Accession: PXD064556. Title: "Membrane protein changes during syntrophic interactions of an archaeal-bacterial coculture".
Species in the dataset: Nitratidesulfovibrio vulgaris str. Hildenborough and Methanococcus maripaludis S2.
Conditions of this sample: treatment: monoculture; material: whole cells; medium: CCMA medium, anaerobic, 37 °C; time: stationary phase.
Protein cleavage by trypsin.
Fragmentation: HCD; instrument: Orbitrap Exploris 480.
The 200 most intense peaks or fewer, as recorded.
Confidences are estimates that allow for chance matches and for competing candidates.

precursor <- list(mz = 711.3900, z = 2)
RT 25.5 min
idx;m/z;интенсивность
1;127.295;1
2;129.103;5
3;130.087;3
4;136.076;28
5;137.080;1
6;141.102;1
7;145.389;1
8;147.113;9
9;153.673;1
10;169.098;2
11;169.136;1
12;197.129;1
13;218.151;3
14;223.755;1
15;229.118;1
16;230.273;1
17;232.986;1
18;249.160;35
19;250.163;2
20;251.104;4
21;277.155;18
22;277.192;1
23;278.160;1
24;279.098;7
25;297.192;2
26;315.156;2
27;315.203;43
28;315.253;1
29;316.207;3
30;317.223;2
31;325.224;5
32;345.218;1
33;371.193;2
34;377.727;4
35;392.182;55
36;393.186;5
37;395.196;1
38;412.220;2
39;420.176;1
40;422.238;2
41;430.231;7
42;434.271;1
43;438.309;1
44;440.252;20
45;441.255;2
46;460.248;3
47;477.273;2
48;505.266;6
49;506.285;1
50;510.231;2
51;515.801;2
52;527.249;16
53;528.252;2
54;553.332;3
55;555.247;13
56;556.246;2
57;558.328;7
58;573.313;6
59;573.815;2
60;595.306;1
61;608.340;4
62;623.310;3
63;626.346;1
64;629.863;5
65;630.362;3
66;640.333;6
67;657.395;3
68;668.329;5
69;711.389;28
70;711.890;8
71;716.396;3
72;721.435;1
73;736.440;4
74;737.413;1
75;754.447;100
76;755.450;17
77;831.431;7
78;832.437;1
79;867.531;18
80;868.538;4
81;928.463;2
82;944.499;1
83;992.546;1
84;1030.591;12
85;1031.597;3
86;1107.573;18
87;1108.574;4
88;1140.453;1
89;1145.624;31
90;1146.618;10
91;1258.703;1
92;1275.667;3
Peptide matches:
- YLDYLPVKDPAK (0.99)
Elemental formula: C68H104N14O19
Monoisotopic mass: 1420.7602 Da
Matched intensity: 92%
Cleavages seen: 11 of 11
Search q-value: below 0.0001
From protein: Threonine synthase (thrC, Q6M0Y3)
Position in protein: 55-66
Measured neutral mass: 1420.765 Da
Stretches of unproven order: none
Assignments: 129.103 y1-H2O, 130.087 y1-NH3, 136.076 immonium Y, 137.080 immonium Y iso1, 141.102 internal PA-CO, 147.113 y1, 169.098 internal PA, 169.136 internal PV-CO, 197.129 internal PV, 218.151 y2, 229.118 internal LD, 249.160 a2, 250.163 a2 iso1, 251.104 internal DY-CO, 277.155 b2, 278.160 b2 iso1, 279.098 internal DY, 297.192 y3-H2O, 315.203 y3, 316.207 y3 iso1, 325.224 internal PVK, 377.727 y7²⁺, 392.182 b3, 393.186 b3 iso1, 412.220 y4-H2O, 430.231 y4, 434.271 y8²⁺, 438.309 internal LPVK, 440.252 internal PVKD, 441.255 internal PVKD iso1, 505.266 internal LDYL, 515.801 y9²⁺, 527.249 a4, 528.252 a4 iso1, 555.247 b4, 556.246 b4 iso1, 558.328 y5, 573.313 y10²⁺, 573.815 y10²⁺ iso1, 608.340 internal PVKDPA, 629.863 y11²⁺, 630.362 y11²⁺ iso1, 640.333 a5, 657.395 y6, 668.329 b5, 711.389 parent²⁺, 711.890 parent²⁺ iso1, 736.440 y7-H2O, 737.413 y7-NH3, 754.447 y7, 755.450 y7 iso1, 867.531 y8, 868.538 y8 iso1, 992.546 b8, 1030.591 y9, 1031.597 y9 iso1, 1107.573 b9, 1108.574 b9 iso1, 1145.624 y10, 1146.618 y10 iso1, 1258.703 y11, 1275.667 b11